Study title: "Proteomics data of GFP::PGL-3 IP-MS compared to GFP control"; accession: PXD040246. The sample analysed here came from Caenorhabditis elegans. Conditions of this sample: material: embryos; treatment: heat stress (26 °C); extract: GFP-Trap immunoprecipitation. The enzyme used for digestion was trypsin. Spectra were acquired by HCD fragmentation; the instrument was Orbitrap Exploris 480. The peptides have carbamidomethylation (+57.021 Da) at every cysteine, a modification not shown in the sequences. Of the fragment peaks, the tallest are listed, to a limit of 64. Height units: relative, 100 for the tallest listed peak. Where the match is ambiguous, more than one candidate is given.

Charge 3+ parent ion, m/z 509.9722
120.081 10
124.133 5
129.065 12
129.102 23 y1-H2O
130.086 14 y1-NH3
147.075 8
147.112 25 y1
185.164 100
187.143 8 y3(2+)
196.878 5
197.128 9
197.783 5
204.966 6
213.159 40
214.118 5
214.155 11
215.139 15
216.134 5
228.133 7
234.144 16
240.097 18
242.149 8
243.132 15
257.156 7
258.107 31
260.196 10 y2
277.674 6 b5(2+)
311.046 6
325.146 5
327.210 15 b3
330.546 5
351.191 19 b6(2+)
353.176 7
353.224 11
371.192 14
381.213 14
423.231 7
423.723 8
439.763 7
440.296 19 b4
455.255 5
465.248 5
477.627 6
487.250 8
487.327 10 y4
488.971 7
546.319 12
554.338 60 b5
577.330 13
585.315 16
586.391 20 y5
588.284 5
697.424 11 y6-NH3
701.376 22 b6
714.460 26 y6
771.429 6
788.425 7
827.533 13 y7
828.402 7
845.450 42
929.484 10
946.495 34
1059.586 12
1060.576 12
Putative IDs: {"RAVINM(ox)LQVNILK": "high, 99%"}
Modified residues: oxidation on M6
Molecular formula: C67H122N20O18S
Monoisotopic mass: 1526.8967 Da
Precursor mass error: -1.2 ppm
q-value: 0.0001
Protein: Vitellogenin-6 (vit-6, P18948)
Position in protein: 150-162
Organism: Caenorhabditis elegans
Measured neutral mass: 1526.895 Da